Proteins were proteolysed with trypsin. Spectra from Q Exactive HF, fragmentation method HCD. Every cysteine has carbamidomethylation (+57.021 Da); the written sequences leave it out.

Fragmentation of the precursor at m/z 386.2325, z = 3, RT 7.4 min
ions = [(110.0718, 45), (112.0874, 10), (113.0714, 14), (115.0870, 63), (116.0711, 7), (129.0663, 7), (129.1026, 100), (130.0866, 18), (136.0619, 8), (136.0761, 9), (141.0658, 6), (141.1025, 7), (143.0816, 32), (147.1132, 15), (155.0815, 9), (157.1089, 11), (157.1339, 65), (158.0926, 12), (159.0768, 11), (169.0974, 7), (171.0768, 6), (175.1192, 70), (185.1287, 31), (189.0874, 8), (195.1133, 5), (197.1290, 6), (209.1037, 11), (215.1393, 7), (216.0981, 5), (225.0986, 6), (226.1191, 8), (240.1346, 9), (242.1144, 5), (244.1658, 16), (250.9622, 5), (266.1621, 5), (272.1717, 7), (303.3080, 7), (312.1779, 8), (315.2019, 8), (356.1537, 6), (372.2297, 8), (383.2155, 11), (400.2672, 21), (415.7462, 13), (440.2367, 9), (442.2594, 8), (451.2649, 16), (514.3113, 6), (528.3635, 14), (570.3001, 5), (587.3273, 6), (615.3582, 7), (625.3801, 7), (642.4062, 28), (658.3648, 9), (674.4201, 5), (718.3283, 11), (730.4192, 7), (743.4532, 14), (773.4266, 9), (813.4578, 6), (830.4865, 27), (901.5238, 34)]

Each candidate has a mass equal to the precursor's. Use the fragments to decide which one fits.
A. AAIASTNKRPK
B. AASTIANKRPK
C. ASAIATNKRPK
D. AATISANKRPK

Chosen: A (AAIASTNKRPK).

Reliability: 0.99
Peak assignments: 112.09 -> immonium R-NH3 | 115.09 -> a2 | 129.10 -> y1-H2O | 130.09 -> y1-NH3 | 143.08 -> b2 | 147.11 -> y1 | 244.17 -> y2 | 372.23 -> y6 2+ | 400.27 -> y3 | 415.75 -> y7 2+ | 442.26 -> y8-H2O 2+ | 451.26 -> y8 2+ | 528.36 -> y4 | 625.38 -> y5-NH3 | 642.41 -> y5 | 743.45 -> y6 | 813.46 -> y7-NH3 | 830.49 -> y7 | 901.52 -> y8